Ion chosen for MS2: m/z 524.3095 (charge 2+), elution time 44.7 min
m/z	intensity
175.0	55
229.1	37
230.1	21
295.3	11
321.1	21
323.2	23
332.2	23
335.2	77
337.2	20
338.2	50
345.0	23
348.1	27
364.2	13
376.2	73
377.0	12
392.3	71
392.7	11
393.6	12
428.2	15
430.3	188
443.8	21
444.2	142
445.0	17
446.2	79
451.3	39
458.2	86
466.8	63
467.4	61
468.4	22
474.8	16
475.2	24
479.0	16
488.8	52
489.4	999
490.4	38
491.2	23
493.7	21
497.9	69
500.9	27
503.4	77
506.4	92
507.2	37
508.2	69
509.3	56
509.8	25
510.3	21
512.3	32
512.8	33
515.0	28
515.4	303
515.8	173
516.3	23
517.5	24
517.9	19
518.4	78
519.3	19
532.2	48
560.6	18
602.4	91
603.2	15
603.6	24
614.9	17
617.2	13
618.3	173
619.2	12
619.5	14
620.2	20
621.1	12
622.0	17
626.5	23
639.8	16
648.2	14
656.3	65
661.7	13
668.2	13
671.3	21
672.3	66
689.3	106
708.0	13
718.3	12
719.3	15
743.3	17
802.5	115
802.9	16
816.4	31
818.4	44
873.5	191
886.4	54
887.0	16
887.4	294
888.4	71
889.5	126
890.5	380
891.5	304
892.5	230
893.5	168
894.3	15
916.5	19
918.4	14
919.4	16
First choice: [TMTpro]-SPEALAR (confidence 0.80); [TMTpro]-APESLAR (confidence 0.15)
The evidence is split between these peptides.
Precursor neutral mass: 1046.604 Da
Ions assigned (first sequence): 175.0 -> y1, 229.1 -> y2-NH3, 392.3 -> b1, 430.3 -> y4, 489.4 -> b2, 490.4 -> b2 isotope, 515.4 -> prec-H2O++, 618.3 -> b3, 619.2 -> b3 isotope, 656.3 -> y6, 671.3 -> b4-H2O, 689.3 -> b4, 802.5 -> b5, 873.5 -> b6

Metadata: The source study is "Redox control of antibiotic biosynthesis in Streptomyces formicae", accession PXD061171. The material is from Streptomyces formicae. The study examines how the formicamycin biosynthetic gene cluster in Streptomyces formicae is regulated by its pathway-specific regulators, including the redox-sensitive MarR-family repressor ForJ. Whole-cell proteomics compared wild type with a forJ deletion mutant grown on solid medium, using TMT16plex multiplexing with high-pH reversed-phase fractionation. Sample conditions: material: whole-cell biomass; medium: SFM agar; time: 5 days growth. The digest was prepared with trypsin. Data were collected with CID fragmentation on Orbitrap Eclipse. Fragment tolerance: 0.5 m/z.